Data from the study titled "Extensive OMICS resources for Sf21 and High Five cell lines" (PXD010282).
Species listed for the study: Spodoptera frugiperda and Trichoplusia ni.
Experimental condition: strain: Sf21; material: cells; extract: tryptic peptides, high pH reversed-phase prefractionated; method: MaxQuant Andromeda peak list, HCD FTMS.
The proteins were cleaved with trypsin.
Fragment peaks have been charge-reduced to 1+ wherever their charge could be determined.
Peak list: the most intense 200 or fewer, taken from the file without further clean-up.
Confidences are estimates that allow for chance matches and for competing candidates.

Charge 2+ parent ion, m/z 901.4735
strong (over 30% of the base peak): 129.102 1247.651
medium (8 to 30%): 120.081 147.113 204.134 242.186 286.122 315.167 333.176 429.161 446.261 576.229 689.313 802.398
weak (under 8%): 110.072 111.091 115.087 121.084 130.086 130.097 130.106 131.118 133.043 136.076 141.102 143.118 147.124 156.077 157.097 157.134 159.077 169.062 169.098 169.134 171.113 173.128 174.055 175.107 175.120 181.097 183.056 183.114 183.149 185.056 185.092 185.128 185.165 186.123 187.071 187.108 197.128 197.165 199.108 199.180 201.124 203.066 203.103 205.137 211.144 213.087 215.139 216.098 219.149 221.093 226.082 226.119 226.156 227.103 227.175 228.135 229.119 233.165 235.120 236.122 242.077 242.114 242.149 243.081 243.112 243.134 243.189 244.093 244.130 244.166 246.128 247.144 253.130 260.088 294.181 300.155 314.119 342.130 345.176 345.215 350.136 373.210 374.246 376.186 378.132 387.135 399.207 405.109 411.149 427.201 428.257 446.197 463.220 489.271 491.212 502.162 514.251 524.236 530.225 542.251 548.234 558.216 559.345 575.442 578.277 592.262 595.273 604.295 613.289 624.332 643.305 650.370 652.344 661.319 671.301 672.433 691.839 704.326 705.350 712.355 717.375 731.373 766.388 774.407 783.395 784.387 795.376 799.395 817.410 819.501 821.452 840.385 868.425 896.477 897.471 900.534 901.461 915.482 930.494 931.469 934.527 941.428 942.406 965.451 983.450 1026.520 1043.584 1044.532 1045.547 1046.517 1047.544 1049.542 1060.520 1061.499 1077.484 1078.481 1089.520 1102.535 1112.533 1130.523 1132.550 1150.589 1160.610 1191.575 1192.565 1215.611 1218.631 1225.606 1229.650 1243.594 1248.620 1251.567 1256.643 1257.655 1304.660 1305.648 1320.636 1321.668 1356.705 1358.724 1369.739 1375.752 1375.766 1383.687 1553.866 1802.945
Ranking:
* C(+39.99)GILKPTDDFLILEGK: 0.70
Observed mass: 1800.932 Da
Fragment ions: 120.081 imm. F; 121.084 imm. F iso1; 129.102 y1-H2O; 130.086 y1-NH3; 130.106 y1-H2O iso1; 147.113 y1; 186.123 y2-H2O; 187.108 y2-NH3; 204.134 y2; 205.137 y2 iso1; 286.122 a3; 300.155 internal-LEG; 314.119 b3; 315.167 y3-H2O; 333.176 y3; 374.246 internal-FLI; 376.186 internal-DFL; 378.132 internal-DDF; 399.207 a4; 427.201 b4; 428.257 y4-H2O; 429.161 internal-PTDD; 446.261 y4; 489.271 internal-DFLI; 491.212 internal-DDFL; 559.345 y5; 576.229 internal-PTDDF; 613.289 b11-H2O²⁺; 624.332 y11²⁺; 652.344 b6; 672.433 y6; 689.313 internal-PTDDFL; 819.501 y7; 821.452 y15-NH3²⁺; 868.425 b8; 934.527 y8; 965.451 b9-H2O; 983.450 b9; 1049.542 y9; 1130.523 b10; 1150.589 y10; 1215.611 a11; 1225.606 b11-H2O; 1229.650 y11-H2O; 1243.594 b11; 1247.651 y11; 1356.705 b12; 1358.724 y12-NH3; 1375.752 y12